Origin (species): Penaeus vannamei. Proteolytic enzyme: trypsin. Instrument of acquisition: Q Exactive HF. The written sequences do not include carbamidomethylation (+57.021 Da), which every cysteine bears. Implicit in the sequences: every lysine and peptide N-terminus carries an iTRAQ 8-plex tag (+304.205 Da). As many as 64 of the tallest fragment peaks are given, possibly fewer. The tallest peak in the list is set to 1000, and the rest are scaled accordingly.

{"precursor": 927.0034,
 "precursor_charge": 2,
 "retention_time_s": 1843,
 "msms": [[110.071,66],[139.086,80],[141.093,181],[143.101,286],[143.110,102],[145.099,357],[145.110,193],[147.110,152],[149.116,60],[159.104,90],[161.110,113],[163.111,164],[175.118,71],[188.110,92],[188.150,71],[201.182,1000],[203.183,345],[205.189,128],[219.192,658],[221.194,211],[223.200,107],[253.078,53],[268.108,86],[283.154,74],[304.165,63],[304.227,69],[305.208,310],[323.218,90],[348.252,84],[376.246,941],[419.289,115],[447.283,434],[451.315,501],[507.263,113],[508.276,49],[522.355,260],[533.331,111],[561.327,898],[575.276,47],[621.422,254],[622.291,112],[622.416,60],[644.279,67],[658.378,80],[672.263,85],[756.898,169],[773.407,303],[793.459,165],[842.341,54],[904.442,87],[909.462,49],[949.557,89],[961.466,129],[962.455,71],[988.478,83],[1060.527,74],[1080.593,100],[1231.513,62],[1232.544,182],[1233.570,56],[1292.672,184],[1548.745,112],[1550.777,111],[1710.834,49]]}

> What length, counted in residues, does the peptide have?
The peptide is 13 residues long.

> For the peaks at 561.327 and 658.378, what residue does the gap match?
A gap of 97.051 fits proline (P), residue mass 97.053.

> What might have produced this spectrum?
AANPDMGVGDVAK - near certain

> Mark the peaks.
a1 348.252; b1 376.246; a2 419.289; b2 447.283; y1 451.315; y2 522.355; a3 533.331; b3 561.327; y3 621.422; b4 658.378; b5 773.407; y5 793.459; b6 904.442; y7 949.557; b7 961.466; b8 1060.527; y8 1080.593; y10 1292.672

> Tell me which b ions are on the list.
b1, b2, b3, b4, b5, b6, b7 and b8.